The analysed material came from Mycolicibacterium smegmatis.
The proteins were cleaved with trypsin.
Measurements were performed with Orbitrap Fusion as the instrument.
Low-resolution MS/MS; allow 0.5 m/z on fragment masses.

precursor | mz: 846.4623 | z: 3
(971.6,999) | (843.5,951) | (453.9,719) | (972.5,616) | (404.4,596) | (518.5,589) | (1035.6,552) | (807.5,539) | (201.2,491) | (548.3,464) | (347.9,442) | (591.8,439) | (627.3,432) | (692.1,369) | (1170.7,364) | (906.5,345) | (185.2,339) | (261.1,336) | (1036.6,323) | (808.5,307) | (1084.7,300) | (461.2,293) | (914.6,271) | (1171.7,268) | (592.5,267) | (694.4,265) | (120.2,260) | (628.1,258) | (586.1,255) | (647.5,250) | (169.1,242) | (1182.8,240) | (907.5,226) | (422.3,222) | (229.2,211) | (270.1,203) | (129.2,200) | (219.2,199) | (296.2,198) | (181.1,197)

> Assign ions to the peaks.
- immonium F, 120.2
- a1 or y1-18, 129.2
- b5-18^2+, 219.2
- y3, 261.1
- b8^2+, 347.9
- b9^2+, 404.4
- y9^2+, 422.3
- b10^2+, 453.9
- y5, 461.2
- b11^2+, 518.5
- y6, 548.3
- b12^2+, 591.8
- b13^2+, 627.3
- y7, 647.5
- b14^2+, 692.1
- b8, 694.4
- b9, 807.5
- b9 isotope, 808.5
- y9, 843.5
- b10, 906.5
- b10 isotope, 907.5
- y10, 914.6
- y11, 971.6
- y11 isotope, 972.5
- b11, 1035.6
- b11 isotope, 1036.6
- y12, 1084.7
- b12 or y26-17^2+, 1182.8

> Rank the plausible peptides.
- RSPGGPAALVEFAEALGAPVVSTVGGK (confidence 99%)